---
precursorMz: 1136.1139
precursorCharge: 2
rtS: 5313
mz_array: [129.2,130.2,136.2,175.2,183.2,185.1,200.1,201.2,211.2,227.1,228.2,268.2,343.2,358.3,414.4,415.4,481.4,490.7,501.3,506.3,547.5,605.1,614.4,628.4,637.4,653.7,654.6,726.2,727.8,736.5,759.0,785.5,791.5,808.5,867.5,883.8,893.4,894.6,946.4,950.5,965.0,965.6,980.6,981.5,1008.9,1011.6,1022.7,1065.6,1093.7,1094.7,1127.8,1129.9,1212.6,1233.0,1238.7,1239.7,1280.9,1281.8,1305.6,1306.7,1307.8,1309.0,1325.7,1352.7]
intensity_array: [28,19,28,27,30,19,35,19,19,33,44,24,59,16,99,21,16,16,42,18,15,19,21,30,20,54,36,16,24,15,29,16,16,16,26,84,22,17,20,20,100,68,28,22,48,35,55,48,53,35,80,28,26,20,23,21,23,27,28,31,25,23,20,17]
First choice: NIDYPVDLEISRELLSPGIK
Estimated probability: 0.90
Other candidates: n/a
Theoretical neutral mass: 2270.2158 Da; Share of listed intensity explained: 35%; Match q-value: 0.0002; Observed mass: 2270.213 Da; Residues the ladder does not order: N1-I2, P5-V6, D7-E9, I10-L14, P17-K20
Annotation:
mz,ion
414.4,y4
501.3,y5 +S
614.4,y6 +L
1212.6,y11
785.5,y14^2 +DLE
883.8,y16^2 +PV
965.0,y17^2 +Y
1022.7,y18^2 +D
228.2,b2 +NI
343.2,b3 +D
506.3,b4 +Y
129.2,y1-H2O
211.2,b2-NH3
200.1,a2
136.2,immonium Y
415.4,y4 isotope

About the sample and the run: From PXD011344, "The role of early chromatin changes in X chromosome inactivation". The analysed material came from Mus musculus. Experimental condition: strain: TX1072 female embryonic stem cell line or derived clone; material: embryonic stem cell nuclear extract; extract: anti-FLAG immunoprecipitation, on-bead digest. Proteolytic enzyme: trypsin. Instrument: Orbitrap Fusion, HCD. The fragment scans are low resolution (about ±0.5 m/z).